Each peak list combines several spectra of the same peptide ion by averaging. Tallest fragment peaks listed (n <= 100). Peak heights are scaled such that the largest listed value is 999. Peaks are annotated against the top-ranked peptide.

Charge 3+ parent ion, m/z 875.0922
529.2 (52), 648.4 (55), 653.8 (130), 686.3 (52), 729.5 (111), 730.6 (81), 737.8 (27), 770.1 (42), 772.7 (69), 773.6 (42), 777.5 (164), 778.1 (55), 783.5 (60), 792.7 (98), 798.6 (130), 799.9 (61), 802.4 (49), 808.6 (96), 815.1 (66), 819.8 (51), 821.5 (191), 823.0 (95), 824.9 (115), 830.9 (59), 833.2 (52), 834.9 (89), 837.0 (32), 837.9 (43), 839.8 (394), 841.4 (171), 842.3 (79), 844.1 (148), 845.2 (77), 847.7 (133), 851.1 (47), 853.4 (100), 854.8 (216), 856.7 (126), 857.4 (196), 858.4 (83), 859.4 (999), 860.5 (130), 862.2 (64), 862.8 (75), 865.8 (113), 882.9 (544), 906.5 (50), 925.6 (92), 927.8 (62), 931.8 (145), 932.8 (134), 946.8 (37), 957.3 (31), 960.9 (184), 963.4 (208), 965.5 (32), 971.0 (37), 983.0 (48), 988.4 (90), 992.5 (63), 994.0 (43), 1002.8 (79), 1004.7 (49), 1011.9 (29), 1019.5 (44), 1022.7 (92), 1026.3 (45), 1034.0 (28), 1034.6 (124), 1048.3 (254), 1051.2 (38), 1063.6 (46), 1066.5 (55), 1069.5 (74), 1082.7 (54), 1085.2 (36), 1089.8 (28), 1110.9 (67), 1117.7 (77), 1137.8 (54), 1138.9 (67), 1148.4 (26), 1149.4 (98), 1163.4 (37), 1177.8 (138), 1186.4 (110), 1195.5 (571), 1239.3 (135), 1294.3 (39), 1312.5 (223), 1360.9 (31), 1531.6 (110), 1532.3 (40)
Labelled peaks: 906.5 y(8) | 963.4 y(9) | 1149.4 y(11) | 1312.5 y(12) | 882.9 y(16)^2 | 960.9 y(18)^2 | 1048.3 y(20)^2 | 529.2 b(5) | 1069.5 b(11) | 830.9 b(16)^2 | 988.4 b(19)^2 | 1195.5 b(23)^2 | 1239.3 b(24)^2 | 686.3 b(7)-NH3 | 841.4 b(9)-H2O | 859.4 b(9) or b(17)^2 | 842.3 b(9)-H2O M+1
Best hit: SIQLSSSGVPIEIYDAGEEDEGISK (confidence 99%)
PTMs: none
Molecular formula: C112H179N27O45
Calculated monoisotopic mass: 2622.2548 Da
Intensity explained: 38%
Protein: tRNA threonylcarbamoyladenosine dehydratase (tcd1, O13861)
Residues whose order the peaks leave open: S1-S5, G8-V9, P10-I11, E12-I13, D15-A16, D20-I23

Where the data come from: Sample origin: Schizosaccharomyces pombe. Which fragmentation method? CID. Fragment tolerance: 0.5 m/z.